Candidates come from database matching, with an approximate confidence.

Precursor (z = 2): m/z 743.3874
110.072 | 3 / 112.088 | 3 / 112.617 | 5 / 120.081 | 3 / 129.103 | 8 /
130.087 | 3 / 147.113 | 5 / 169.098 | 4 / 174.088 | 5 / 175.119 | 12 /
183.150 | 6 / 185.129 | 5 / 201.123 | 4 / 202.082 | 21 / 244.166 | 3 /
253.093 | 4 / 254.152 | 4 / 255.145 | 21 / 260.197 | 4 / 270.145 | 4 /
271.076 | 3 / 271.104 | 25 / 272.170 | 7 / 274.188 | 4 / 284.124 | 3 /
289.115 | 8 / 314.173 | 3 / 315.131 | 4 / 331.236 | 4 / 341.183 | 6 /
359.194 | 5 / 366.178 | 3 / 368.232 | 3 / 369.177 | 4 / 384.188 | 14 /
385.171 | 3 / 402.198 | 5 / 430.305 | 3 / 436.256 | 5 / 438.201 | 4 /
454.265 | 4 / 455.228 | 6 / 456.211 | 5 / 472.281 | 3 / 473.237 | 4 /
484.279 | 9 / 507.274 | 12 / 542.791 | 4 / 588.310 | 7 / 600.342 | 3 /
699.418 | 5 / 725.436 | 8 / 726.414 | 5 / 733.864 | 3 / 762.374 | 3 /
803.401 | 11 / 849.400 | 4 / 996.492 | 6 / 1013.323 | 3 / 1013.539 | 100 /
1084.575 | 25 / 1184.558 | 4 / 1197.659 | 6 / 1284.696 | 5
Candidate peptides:
1) NSSLAPISQGQEVR: 99%
Modified residues: none | Molecular formula: C61H104N20O23 | Calculated mass: 1484.7583 Da | Precursor mass error: +1.3 ppm | Matched intensity: 63% | Bond coverage: 8 of 13 | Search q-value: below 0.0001 | Protein match: Zinc finger, MYM-type 6 (Zmym6, Q8BS54) | Observed mass: 1484.760 Da | Order not shown by the fragments: N1-S2, P6-I7, S8-Q9, G10-E12
Peaks accounted for:
ion	m/z
y9+	1013.54
y10+	1084.58
b3-H2O+	271.10
b2+	202.08
b4-H2O+	384.19
y1+	175.12
y9++	507.27
y7+	803.40
b3+	289.12
y5+	588.31
y11+	1197.66
b5-H2O+	455.23
y12+	1284.70
int(SSLA)	359.19
int(LA)	185.13
b5-NH3+	456.21
b4+	402.20
a2+	174.09
int(SL)	201.12
y10++	542.79
y2+	274.19
b5+	473.24
int(AP)	169.10
int(GQE)	315.13
b4-NH3+	385.17
immonium R-NH3	112.09

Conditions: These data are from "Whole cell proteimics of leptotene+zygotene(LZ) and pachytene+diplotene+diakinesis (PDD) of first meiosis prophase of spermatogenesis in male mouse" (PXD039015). Taxonomy: Mus musculus. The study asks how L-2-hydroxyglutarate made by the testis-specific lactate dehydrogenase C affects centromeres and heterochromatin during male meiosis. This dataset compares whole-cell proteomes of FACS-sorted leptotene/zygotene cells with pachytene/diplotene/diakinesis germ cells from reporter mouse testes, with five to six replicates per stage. The digest was prepared with trypsin. Fragmentation by HCD; spectra measured on Q Exactive Plus.